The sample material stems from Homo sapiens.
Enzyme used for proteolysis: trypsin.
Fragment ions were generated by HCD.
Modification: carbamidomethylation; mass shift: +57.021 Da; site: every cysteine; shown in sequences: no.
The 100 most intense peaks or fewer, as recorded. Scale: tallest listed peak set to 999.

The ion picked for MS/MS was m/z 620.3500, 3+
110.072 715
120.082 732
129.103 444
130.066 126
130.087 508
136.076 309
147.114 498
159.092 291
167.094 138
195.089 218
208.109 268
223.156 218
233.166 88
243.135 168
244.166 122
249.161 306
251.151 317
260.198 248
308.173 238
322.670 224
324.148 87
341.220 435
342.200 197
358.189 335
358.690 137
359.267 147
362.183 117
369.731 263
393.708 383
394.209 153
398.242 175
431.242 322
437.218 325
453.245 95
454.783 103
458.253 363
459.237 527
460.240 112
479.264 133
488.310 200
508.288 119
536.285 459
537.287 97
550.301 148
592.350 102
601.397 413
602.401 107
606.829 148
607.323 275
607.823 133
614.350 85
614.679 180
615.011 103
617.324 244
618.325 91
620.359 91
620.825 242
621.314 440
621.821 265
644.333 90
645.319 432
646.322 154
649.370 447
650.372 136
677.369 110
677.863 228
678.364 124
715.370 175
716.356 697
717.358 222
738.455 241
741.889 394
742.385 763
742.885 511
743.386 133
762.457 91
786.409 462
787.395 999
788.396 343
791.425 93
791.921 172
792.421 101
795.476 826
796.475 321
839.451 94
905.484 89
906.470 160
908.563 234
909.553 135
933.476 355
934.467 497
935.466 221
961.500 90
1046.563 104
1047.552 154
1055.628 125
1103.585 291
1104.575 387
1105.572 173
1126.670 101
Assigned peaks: 147.114 -> y1 +K, 260.198 -> y2 +L, 359.267 -> y3 +V, 488.310 -> y4 +E, 601.397 -> y5 +L, 738.455 -> y6 +H, 369.731 -> y6 2+, 795.476 -> y7 +G, 398.242 -> y7 2+, 908.563 -> y8 +L, 454.783 -> y8 2+, 1055.628 -> y9 +F, 1126.670 -> y10 +A, 129.103 -> y1-H2O, 130.087 -> y1-NH3, 208.109 -> b2-H2O, 458.253 -> b4-H2O, 459.237 -> b4-NH3, 644.333 -> b5-H2O, 645.319 -> b5-NH3, 322.670 -> b5-H2O 2+, 715.370 -> b6-H2O, 716.356 -> b6-NH3, 358.189 -> b6-H2O 2+, 786.409 -> b7-H2O, 787.395 -> b7-NH3, 393.708 -> b7-H2O 2+, 933.476 -> b8-H2O, 934.467 -> b8-NH3, 1046.563 -> b9-H2O, 1047.552 -> b9-NH3, 1103.585 -> b10-H2O, 1104.575 -> b10-NH3, 677.369 -> b12-H2O 2+, 677.863 -> b12-NH3 2+, 741.889 -> b13-H2O 2+, 742.385 -> b13-NH3 2+, 791.425 -> b14-H2O 2+, 791.921 -> b14-NH3 2+, 614.350 -> p-H2O 3+, 614.679 -> p-NH3 3+, 167.094 -> internal GH-CO, 195.089 -> internal GH, 223.156 -> internal LH-CO, 243.135 -> internal LE, 251.151 -> internal LH, 308.173 -> internal LGH, 324.148 -> internal HW, 437.218 -> internal GHLE, 479.264 -> internal HLEV, 110.072 -> immonium H, 120.082 -> immonium F, 159.092 -> immonium W, 358.690 -> b6-H2O 2+ iso1, 394.209 -> b7-H2O 2+ iso1, 460.240 -> b4-NH3 iso1, 602.401 -> y5 iso1, 615.011 -> p-NH3 3+ iso1, 646.322 -> b5-NH3 iso1, 678.364 -> b12-NH3 2+ iso1, 717.358 -> b6-NH3 iso1, 742.885 -> b13-NH3 2+ iso1, 743.386 -> b13-NH3 2+ iso2, 788.396 -> b7-NH3 iso1, 792.421 -> b14-NH3 2+ iso1, 796.475 -> y7 iso1, 935.466 -> b8-NH3 iso1, 1105.572 -> b10-NH3 iso1
Best hit: QPLHWAAFLGHLEVLK
Match probability: 99%
Mods: none; Error: +1.5 ppm; Explained intensity: 76%; Source protein: Serine/threonine-protein phosphatase 6 regulatory ankyrin repeat subunit C (ANKRD52, Q8NB46); Position in protein: 175-190; Stretches of unproven order: Q1-A6